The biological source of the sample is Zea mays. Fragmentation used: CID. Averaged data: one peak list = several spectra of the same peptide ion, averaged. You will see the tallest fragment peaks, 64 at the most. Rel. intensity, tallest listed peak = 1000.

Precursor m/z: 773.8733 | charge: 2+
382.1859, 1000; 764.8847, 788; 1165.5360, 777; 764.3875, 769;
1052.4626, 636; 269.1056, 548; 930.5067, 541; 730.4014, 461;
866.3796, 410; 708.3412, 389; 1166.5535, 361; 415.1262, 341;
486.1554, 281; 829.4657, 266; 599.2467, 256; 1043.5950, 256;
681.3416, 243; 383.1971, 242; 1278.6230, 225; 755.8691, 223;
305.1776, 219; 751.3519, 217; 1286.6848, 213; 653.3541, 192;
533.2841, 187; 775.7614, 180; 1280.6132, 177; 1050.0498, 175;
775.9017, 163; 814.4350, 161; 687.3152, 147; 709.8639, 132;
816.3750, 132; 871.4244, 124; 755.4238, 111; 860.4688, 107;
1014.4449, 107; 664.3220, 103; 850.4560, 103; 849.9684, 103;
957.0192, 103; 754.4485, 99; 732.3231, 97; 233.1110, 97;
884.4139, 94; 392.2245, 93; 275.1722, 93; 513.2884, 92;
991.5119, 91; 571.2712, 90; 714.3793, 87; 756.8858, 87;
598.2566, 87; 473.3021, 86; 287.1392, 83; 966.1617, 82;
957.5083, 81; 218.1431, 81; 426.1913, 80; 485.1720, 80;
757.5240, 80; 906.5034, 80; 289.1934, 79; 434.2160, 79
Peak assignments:
269.1056,b2
305.1776,y3
382.1859,b3
434.2160,y4
533.2841,y5
653.3541,a5
664.3220,y6
681.3416,b5
708.3412,y12++
751.3519,y7
866.3796,y8
1014.4449,b8
1052.4626,y9
1165.5360,y10
1166.5535,y10 iso1
1278.6230,y11
First choice: MHILWDSMVETGK (confidence 0.99)
Elemental formula: C68H107N17O20S2
Calculated mass: 1545.7320 Da
Explained intensity: 40%
Bond coverage: 10 of 12